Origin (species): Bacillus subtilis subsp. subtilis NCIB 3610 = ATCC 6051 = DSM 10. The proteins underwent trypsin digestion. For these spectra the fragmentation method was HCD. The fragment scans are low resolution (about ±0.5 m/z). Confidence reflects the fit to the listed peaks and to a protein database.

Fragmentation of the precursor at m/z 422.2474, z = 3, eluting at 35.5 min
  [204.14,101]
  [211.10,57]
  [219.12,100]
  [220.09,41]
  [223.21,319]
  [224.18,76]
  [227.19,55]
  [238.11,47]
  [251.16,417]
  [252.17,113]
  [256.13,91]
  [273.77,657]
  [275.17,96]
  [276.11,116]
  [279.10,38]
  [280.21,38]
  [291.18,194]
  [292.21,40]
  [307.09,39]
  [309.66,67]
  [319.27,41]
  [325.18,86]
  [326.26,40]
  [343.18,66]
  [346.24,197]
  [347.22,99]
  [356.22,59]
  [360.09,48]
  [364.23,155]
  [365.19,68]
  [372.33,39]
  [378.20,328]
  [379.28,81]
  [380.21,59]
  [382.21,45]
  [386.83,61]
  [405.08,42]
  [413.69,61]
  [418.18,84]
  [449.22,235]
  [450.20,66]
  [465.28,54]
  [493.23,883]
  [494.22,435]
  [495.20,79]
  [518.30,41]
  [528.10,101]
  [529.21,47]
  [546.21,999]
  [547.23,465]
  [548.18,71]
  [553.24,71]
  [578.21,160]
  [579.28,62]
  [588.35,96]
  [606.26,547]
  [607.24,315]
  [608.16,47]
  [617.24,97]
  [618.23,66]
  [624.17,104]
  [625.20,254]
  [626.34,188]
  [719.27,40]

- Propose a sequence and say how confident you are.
  HIIEILPASSGK
Confidence: confident

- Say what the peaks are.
  y2 (204.14) | y3 (291.18) | y4 (378.20) | y5 (449.22) | y6 (546.21) | y6 2+ (273.77) | y8 2+ (386.83) | b2 (251.16) | b3 (364.23) | b4 (493.23) | b5 (606.26) | b3-H2O (346.24) | b5-H2O (588.35) | a2 (223.21) | y4 isotope (379.28) | y5 isotope (450.20) | y6 isotope (547.23)

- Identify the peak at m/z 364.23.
  m/z 364.23 = b3; the first 3 residues (HII), charge 1+.

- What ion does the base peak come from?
  m/z: 546.21 | Ion: y6 | Description: the last 6 residues (PASSGK), charge 1+

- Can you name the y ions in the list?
  y2, y3, y4, y5, y6 and y8.